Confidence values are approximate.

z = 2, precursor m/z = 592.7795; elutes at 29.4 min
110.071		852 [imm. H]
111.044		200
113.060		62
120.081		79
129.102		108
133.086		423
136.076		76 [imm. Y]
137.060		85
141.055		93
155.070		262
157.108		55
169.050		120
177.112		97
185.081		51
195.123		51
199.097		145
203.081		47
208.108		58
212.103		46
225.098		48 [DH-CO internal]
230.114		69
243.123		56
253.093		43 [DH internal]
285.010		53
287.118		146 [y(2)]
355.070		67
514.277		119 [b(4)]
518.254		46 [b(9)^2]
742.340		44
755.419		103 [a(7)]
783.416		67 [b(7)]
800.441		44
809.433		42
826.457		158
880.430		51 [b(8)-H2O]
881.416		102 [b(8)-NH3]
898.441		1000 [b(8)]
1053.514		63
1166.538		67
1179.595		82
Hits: {"RPPYPTADHM": "90%"}
Mods: none
Elemental formula: C52H77N15O15S
Monoisotopic mass: 1183.5444 Da
Precursor error: +0.0 ppm
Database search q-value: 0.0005
Source protein: Junction plakoglobin (JUP, P14923)
Position in protein: 734-743
Taxon: Homo sapiens

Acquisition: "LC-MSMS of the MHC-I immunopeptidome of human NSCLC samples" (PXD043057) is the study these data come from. Species of origin: Homo sapiens. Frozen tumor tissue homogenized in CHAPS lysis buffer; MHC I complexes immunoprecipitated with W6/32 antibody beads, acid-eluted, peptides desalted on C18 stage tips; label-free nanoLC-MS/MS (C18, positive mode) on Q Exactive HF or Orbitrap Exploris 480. Sample conditions: material: lung tumor tissue; clinical group: non-small cell lung carcinoma; extract: MHC class I immunoprecipitation (W6/32), eluted peptides. The peptides went into the measurement without being digested by a protease.